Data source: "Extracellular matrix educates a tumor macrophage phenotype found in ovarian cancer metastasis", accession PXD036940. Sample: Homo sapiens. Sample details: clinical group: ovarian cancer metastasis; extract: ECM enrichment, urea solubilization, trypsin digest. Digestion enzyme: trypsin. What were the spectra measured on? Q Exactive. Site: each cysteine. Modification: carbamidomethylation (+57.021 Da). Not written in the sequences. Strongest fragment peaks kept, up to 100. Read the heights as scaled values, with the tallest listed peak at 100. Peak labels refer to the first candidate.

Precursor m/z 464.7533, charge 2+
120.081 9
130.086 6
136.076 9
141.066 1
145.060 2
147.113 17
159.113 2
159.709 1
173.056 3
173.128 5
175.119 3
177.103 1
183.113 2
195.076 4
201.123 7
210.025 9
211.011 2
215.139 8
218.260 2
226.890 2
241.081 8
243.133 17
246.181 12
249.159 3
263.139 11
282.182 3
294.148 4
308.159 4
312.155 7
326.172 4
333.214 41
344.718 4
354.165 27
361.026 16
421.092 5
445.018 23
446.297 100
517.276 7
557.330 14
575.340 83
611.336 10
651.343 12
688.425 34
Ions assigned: 147.11 y1 +K | 246.18 y2 +V | 333.21 y3 +S | 446.30 y4 +L | 575.34 y5 +E | 688.43 y6 +L | 344.72 y6++ | 241.08 b2 +[-17.0265]-QE | 354.17 b3 +L | 130.09 y1-NH3 | 215.14 y4-NH3++ | 557.33 y5-H2O | 326.17 a3 | 173.13 internal LS-CO | 183.11 internal LS-H2O | 201.12 internal LS | 243.13 internal EL
Proposed peptides: {"[-17.0265]-QELELSVK": "firm"}
Formula: C41H69N9O15 | Calculated monoisotopic mass: 927.4913 Da | Error: +0.8 ppm | Intensity explained: 72% | Cleavages seen: 6 of 7 | Order not fixed by the main ion series: Q1-E2